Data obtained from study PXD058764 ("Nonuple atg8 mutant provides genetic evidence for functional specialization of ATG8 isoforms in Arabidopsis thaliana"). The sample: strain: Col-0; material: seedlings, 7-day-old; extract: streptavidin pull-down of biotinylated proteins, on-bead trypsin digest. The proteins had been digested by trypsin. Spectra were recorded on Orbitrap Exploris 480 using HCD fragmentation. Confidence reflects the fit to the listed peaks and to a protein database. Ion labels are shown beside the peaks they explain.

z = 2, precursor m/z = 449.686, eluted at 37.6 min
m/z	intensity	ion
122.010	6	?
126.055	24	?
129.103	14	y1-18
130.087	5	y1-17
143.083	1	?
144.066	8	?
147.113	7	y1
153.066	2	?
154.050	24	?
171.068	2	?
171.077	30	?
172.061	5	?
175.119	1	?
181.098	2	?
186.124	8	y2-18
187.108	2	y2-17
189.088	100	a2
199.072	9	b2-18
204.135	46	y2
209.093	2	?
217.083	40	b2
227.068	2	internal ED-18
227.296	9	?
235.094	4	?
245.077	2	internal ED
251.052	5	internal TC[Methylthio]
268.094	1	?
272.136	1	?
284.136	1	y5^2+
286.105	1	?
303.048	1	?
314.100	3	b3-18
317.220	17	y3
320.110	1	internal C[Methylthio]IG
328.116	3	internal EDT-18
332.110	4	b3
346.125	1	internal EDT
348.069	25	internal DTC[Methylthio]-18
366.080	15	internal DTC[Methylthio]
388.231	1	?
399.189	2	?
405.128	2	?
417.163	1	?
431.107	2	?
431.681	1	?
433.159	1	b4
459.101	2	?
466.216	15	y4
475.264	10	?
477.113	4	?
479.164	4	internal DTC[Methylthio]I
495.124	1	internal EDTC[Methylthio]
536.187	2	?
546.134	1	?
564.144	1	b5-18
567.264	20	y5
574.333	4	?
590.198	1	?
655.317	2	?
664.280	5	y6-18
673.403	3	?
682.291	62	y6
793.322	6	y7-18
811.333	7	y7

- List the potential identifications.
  {"SEDTC[Methylthio]IGK": "99%"}

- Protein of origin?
  Bet v I/Major latex protein domain-containing protein (At4g23680, A0A178V4S8), residues 108 to 115 (other genes whose proteins hold it: 1).

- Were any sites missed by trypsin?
  No.